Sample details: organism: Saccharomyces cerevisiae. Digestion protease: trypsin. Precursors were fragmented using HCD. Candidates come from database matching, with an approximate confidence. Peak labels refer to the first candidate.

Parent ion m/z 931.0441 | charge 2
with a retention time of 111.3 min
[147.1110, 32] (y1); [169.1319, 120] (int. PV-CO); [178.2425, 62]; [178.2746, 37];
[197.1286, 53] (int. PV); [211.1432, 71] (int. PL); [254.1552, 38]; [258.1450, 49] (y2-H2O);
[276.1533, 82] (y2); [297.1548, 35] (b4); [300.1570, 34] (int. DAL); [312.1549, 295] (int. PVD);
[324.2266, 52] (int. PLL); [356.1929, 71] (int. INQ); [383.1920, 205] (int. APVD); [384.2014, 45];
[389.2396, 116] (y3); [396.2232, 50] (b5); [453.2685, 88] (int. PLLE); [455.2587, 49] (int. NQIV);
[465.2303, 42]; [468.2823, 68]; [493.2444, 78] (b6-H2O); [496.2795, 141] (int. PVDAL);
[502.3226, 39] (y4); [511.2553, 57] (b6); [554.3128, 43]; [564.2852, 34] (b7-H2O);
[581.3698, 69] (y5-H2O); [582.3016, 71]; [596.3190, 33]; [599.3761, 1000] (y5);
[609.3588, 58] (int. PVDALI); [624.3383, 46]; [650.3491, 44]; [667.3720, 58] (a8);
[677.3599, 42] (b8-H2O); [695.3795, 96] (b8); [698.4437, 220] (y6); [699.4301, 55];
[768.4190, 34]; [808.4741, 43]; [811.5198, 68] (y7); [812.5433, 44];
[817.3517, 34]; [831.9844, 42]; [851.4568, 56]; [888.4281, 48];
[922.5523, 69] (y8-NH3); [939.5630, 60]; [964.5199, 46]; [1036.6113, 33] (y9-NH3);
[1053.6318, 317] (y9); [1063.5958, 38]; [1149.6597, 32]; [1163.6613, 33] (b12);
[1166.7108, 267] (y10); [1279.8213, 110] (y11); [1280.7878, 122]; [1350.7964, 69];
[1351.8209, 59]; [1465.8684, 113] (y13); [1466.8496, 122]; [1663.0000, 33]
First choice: AGAPVDALINQIVPLLEK 99%
Chemical formula: C85H145N21O25 | Theoretical neutral mass: 1860.0720 Da | Precursor error: +0.9 ppm | Bonds covered: 13 of 17 | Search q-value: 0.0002 | Observed mass: 1860.074 Da | Stretches of unproven order: A1-P4, N10-Q11